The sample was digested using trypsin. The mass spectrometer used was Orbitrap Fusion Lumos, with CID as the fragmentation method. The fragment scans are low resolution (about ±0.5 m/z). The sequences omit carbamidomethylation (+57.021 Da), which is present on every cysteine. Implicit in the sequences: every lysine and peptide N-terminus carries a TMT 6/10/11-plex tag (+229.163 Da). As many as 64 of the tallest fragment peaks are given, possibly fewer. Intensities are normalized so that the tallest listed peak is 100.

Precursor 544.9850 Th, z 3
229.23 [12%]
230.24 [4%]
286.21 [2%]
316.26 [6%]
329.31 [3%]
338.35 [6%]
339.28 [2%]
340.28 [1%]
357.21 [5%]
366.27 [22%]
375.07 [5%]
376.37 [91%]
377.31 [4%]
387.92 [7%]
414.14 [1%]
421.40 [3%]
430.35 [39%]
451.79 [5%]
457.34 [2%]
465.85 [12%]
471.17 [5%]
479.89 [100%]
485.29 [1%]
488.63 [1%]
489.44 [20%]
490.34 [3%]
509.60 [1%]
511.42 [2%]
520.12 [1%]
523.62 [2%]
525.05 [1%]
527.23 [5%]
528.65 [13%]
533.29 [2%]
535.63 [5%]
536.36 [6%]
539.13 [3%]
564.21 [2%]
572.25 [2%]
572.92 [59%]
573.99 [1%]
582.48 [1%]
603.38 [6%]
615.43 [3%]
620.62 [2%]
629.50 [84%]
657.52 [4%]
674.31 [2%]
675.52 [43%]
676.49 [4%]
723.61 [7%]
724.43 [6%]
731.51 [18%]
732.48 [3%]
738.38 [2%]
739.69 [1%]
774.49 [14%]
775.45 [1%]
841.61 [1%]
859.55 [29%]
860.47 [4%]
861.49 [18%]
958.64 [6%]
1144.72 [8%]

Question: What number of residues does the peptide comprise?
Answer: The peptide has 10 residues.

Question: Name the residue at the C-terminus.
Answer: Lysine, i.e. K.

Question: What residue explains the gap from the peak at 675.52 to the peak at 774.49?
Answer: A difference of 98.97 is observed; it matches valine (V), residue mass 99.07.

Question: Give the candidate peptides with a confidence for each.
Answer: MELQQVEGLK - secure

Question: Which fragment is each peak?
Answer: 376.37 y1+ +K | 489.44 y2+ +L | 675.52 y4+ +EG | 338.35 y4++ | 774.49 y5+ +V | 387.92 y5++ | 451.79 y6++ +Q | 490.34 b2+ +ME | 603.38 b3+ +L | 731.51 b4+ +Q | 366.27 b4++ | 859.55 b5+ +Q | 430.35 b5++ | 958.64 b6+ +V | 479.89 b6++ | 1144.72 b8+ +EG | 629.50 b9++ +L | 657.52 y4-H2O+ | 421.40 b5-H2O++ | 377.31 y1+ 13C | 676.49 y4+ 13C | 732.48 b4+ 13C | 775.45 y5+ 13C | 860.47 b5+ 13C

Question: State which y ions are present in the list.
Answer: y1, y2, y4, y5 and y6.

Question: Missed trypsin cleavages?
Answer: None were missed.

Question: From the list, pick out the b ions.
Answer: b2, b3, b4, b5, b6, b8 and b9.